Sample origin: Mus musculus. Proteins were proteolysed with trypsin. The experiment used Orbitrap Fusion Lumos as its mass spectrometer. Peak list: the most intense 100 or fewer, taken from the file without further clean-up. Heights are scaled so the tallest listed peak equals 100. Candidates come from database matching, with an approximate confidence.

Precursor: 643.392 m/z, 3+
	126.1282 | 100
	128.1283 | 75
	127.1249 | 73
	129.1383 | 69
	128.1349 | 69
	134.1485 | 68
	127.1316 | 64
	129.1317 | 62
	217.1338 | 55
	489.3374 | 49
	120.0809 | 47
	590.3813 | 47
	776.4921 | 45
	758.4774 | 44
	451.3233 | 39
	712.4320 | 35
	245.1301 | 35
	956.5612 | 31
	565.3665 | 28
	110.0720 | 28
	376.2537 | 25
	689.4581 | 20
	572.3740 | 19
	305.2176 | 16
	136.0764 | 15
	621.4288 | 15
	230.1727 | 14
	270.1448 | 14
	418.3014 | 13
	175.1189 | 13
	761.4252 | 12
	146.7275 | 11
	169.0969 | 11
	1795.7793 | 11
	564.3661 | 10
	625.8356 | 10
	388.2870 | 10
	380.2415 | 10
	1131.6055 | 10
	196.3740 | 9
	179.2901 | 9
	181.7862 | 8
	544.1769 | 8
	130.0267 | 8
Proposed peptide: (tmtpro)-AITVSPVPFFNK(tmtpro) 0.99
Mods: a TMTpro tag on the N-terminus and a TMTpro tag on K12; Molecular formula: C80[13C]14H148N16[15N]4O22; Monoisotopic mass: 1927.1428 Da; Explained intensity: 82%; Bonds covered: 9 of 11; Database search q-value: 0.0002; Source protein: Auxilin (Dnajc6, Q80TZ3); Position in protein: 260-271
Fragment matches: 120.08 immonium F | 126.13 reporter | 127.12 reporter | 127.13 reporter | 128.13 reporter | 128.13 reporter | 129.13 reporter | 129.14 reporter | 134.15 reporter | 217.13 int(PF-CO) | 245.13 int(PF) | 305.22 whole tag | 376.25 b1+ | 451.32 y1+ | 489.34 b2+ | 565.37 y2+ | 572.37 b3-H2O+ | 590.38 b3+ | 689.46 b4+ | 712.43 y3+ | 758.48 b5-H2O+ | 776.49 b5+ | 956.56 y5+